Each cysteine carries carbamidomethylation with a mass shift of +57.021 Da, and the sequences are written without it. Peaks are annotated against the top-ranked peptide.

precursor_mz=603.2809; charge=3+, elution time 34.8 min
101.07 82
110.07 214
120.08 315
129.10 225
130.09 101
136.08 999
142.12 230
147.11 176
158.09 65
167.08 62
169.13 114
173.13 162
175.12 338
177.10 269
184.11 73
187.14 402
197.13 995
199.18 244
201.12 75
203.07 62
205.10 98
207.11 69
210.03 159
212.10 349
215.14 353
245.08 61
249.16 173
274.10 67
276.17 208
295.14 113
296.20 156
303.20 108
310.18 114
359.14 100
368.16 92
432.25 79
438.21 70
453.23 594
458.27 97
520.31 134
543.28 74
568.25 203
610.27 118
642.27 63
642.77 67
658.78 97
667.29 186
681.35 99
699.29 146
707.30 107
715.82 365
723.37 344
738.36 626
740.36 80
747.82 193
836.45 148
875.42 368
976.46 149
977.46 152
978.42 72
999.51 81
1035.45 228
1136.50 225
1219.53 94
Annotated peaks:
y(1)	175.12
y(3)	453.23
y(4)	568.25
y(5)	681.35
y(6)	738.36
y(7)	875.42
y(7)++	438.21
y(8)	1035.45
y(9)	1136.50
y(10)++	642.27
y(11)++	699.29
y(12)++	747.82
b(2)	215.14
y(1)-NH3	158.09
y(10)-CH4SO	1219.53
y(10)-CH4SO++	610.27
y(11)-CH4SO++	667.29
y(12)-CH4SO++	715.82
b(2)-H2O	197.13
b(3)-H2O	296.20
a(2)	187.14
internal TV-CO	173.13
internal PN-CO	184.11
internal TV	201.12
internal PN	212.10
internal PNM[+15.9949]	359.14
H immonium	110.07
F immonium	120.08
y(10)++ iso1	642.77
Candidate: ITVPNM[+15.9949]TCHGIDFMR (near certain)
Mods: oxidation on M6 | Calculated mass: 1806.8215 Da | Precursor error: -0.4 ppm | Explained intensity: 57% | Protein match: Cilia- and flagella-associated protein 52 (CFAP52, Q8N1V2) | Protein positions: 370-384 | Taxon: Homo sapiens

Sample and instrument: The origin of the sample is Homo sapiens. Recorded for this sample: material: ejaculated spermatozoa. Peptides were generated by digestion with trypsin. Precursors were fragmented using HCD.